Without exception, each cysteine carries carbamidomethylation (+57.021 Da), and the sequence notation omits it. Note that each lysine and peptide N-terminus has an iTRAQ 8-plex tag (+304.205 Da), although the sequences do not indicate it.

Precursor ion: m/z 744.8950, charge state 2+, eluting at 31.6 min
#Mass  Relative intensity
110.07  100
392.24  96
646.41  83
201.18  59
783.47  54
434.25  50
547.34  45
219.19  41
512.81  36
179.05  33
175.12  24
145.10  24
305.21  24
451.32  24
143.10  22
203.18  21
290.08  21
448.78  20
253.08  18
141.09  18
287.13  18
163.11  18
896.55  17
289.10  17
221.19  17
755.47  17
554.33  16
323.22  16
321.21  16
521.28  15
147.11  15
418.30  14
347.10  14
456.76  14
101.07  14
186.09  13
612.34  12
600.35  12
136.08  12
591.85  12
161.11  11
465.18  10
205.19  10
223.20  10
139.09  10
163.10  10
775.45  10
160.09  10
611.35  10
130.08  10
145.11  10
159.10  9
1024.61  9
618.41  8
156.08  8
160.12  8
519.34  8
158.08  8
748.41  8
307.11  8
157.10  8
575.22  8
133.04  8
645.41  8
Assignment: EIVHIQTGQC
Assignment confidence: 99%
Elemental formula: C56[13C]7H105N18[15N]O20S
Matched intensity: 48%
Backbone bonds with an ion: 8 of 9
Neutral mass: 1487.775 Da
Identified fragments: H immonium at 110.07 | b3 at 646.41 | b4 at 783.47 | b1 at 434.25 | b2 at 547.34 | b6++ at 512.81 | y1 at 179.05 | y2-NH3 at 290.08 | b5++ at 448.78 | int(QTG) at 287.13 | b5 at 896.55 | y2-H2O at 289.10 | a4 at 755.47 | b7-H2O++ at 554.33 | y3-NH3 at 347.10 | Q immonium at 101.07 | int(GQ) at 186.09 | b8++ at 591.85 | y4 at 465.18 | b6 at 1024.61 | a3 at 618.41 | a2 at 519.34 | y2 at 307.11 | y5-H2O at 575.22 | C(cam) immonium at 133.04

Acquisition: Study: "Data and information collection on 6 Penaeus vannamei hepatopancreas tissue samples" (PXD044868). The specimen is from Penaeus vannamei. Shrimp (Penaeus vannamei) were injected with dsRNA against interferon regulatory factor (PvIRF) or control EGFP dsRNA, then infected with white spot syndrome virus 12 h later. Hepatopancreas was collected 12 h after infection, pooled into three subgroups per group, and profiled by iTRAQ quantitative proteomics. Sample details: material: hepatopancreas; treatment: white spot syndrome virus infection; time: 12 h post infection. Proteins were cut into peptides with trypsin. Instrument of acquisition: Q Exactive HF.